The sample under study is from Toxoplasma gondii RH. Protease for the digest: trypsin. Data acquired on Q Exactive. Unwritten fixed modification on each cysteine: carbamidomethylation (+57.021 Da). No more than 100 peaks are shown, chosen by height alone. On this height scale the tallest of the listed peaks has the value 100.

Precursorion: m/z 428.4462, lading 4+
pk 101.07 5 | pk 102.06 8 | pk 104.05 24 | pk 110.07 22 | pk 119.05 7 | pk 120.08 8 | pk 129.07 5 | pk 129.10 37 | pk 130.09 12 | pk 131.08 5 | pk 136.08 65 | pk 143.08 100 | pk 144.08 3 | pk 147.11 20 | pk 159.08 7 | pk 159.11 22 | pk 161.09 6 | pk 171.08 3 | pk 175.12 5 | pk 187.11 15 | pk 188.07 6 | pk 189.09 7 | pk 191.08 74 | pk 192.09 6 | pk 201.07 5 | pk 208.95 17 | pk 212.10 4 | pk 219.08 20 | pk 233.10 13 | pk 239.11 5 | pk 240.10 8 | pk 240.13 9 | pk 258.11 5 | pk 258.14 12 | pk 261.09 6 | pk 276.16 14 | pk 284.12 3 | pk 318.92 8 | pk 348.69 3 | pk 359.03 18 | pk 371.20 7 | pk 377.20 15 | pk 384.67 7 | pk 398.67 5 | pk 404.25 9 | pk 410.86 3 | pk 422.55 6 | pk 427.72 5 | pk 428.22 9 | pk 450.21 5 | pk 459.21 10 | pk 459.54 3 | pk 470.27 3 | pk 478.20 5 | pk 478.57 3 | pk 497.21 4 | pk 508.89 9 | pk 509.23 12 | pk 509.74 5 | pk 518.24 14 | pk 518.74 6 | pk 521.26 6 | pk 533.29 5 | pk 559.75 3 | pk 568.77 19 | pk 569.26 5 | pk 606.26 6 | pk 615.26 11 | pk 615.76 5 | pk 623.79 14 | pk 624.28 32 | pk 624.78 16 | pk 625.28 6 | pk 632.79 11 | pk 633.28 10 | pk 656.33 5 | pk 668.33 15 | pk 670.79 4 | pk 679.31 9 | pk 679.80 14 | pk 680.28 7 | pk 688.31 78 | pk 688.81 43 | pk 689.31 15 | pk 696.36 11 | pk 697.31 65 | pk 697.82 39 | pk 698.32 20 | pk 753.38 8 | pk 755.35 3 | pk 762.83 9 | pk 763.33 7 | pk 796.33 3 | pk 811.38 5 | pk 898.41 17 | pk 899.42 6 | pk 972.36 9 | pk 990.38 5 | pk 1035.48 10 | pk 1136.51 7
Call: VSMEQTHSDYEKEK - very high
Modifications: none
Formula: C71H111N19O28S
From protein: Heat shock protein 60 (BN1205_004250, B9PPQ1)
Position in protein: 375-388
Observed mass: 1709.756 Da
Fragment matches: immonium Q = 101.07; immonium E = 102.06; immonium M = 104.05; immonium H = 110.07; y1-H2O = 129.10; y1-NH3 = 130.09; immonium Y = 136.08; y1 = 147.11; a2 = 159.11; b2 = 187.11; internal-SM-CO = 191.08; internal-SM-CO 13C = 192.09; internal-SM-H2O = 201.07; internal-SM = 219.08; internal-ME-CO = 233.10; internal-TH = 239.11; internal-EQ-H2O = 240.10; internal-EQ = 258.11; y2-H2O = 258.14; internal-ME = 261.09; y2 = 276.16; y5++ = 348.69; b7-NH3++ = 398.67; y3 = 404.25; y12+++ = 508.89; y8-H2O++ = 509.23; y8-H2O++ 13C = 509.74; y8++ = 518.24; y4 = 533.29; y9-H2O++ = 559.75; y9++ = 568.77; y9++ 13C = 569.26; y10-H2O++ = 623.79; y10-NH3++ = 624.28; y10-NH3++ 13C = 624.78; y10-NH3++ 13C2 = 625.28; y10++ = 632.79; y11-H2O++ = 688.31; y11-H2O++ 13C = 688.81; y11-H2O++ 13C2 = 689.31; y5 = 696.36; y11++ = 697.31; y11++ 13C = 697.82; y11++ 13C2 = 698.32; y12++ = 762.83; y12++ 13C = 763.33; b7-NH3 = 796.33; y6 = 811.38; y7 = 898.41; y7 13C = 899.42; y8 = 1035.48; y9 = 1136.51